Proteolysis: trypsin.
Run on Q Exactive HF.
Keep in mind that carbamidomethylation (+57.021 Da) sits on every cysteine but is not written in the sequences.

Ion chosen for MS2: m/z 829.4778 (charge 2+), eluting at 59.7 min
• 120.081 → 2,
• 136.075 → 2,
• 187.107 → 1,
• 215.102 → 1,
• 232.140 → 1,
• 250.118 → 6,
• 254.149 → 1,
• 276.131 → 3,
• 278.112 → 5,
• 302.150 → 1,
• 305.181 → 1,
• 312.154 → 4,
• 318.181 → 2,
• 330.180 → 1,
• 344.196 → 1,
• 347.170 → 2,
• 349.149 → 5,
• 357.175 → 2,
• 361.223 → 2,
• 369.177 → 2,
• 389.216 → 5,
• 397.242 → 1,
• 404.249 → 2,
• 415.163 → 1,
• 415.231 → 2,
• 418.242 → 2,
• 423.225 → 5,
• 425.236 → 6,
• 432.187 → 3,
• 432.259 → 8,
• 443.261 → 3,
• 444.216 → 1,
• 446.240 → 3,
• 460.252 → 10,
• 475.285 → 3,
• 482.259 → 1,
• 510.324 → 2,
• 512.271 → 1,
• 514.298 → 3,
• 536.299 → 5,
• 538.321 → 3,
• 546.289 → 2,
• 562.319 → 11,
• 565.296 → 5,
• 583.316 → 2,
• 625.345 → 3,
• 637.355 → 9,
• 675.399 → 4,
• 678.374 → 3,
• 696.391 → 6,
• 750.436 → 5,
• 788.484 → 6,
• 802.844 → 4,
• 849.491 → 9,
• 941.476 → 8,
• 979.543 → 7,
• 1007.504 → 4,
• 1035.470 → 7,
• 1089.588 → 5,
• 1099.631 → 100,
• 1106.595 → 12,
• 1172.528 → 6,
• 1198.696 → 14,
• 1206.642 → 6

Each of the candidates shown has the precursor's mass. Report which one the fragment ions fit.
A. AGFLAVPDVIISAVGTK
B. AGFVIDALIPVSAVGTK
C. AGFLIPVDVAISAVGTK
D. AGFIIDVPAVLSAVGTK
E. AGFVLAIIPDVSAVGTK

A; AGFLAVPDVIISAVGTK. Matched b and y ions: 11 for A, 5 for B, 7 for C, 7 for D and 6 for E.

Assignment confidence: very strong, 99%
Fragment assignments: y11 at 1099.631 | y12 at 1198.696 | y6 at 562.319 | b5 at 460.252 | a5 at 432.259 | int PDVI at 425.236 | y8 at 788.484 | b4 at 389.216 | y7 at 675.399 | int VPD at 312.154 | y5 at 475.285 | b3 at 276.131 | int PDVII at 538.321 | a4 at 361.223 | F immonium at 120.081 | y4 at 404.249 | int GFL at 318.181 | int DV-CO at 187.107 | int DV at 215.102 | y3 at 305.181